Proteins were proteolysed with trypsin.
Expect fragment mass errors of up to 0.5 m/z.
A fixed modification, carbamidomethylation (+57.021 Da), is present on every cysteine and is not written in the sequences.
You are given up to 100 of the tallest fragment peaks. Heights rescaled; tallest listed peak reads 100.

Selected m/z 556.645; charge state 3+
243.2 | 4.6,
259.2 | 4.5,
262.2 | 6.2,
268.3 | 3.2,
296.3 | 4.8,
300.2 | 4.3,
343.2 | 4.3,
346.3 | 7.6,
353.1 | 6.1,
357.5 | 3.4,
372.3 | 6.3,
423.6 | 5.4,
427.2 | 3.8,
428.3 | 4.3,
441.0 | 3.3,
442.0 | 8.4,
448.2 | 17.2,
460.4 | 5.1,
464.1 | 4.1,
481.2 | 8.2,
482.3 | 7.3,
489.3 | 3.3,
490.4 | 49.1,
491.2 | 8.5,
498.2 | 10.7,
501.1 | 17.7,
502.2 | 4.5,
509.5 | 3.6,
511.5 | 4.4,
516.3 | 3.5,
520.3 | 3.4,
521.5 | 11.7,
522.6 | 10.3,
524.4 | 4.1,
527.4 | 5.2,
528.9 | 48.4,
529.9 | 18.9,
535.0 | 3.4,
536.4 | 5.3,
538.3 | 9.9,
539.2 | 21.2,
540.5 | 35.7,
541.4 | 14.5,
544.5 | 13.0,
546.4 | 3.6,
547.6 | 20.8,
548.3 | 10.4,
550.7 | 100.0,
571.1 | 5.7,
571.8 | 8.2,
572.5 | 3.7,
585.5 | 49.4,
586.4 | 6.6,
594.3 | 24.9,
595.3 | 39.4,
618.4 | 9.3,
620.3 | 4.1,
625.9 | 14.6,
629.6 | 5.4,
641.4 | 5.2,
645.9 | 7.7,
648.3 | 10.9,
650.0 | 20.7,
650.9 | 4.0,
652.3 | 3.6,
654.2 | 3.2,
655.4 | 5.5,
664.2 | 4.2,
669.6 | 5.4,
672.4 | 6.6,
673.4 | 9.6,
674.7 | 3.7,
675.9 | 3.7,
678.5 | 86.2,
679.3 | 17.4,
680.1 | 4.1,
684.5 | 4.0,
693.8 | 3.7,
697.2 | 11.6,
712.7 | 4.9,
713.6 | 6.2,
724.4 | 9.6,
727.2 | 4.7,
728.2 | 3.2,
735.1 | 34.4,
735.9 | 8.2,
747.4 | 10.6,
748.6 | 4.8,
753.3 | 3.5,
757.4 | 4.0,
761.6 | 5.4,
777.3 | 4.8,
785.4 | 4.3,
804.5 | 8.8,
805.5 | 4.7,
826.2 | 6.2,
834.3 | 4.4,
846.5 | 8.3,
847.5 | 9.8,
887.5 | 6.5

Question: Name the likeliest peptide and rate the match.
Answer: QALGEIPIVDDEIKK
Probability correct: 99%

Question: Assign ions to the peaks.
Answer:
b5-H2O 481.2
y13+++ 490.4
y9++ 528.9
p-H2O+++ 550.7
y10++ 585.5
b6-H2O 594.3
b6-NH3 595.3
y11++ 650.0
y12++ 678.5
y13++ 735.1
y6 747.4
y6 isotope 748.6
b8-H2O 804.5
b8-H2O isotope 805.5
y7 846.5